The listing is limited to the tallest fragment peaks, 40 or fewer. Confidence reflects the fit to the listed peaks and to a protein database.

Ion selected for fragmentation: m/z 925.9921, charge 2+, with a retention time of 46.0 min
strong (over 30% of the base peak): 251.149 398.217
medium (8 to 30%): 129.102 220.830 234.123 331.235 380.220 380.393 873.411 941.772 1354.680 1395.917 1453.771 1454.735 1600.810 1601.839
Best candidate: LHFVSNIDGTHVAEALK
Conf.: probable
Modified residues: none | Calculated mass: 1849.9686 Da | Precursor error: +0.5 ppm | Bonds covered: 4 of 16 | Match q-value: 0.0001
Ion assignments: 331.235 (y3), 1354.680 (y13), 1453.771 (y14), 1600.810 (y15), 251.149 (b2), 398.217 (b3), 129.102 (y1-H2O)

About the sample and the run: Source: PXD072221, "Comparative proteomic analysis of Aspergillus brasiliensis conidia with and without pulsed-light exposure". Sample organism: Aspergillus brasiliensis CBS 101740. Shotgun proteomics compared Aspergillus brasiliensis conidia exposed to a high-fluence pulsed-light treatment (xenon lamp) with untreated conidia, to assess molecular alterations such as oxidative damage. Four biological replicates per condition, label-free. Sample conditions: strain: CBS 101740; material: conidia; treatment: pulsed light; dose: 1.24 J/cm2. Proteins were digested with trypsin. Instrument = Q Exactive HF.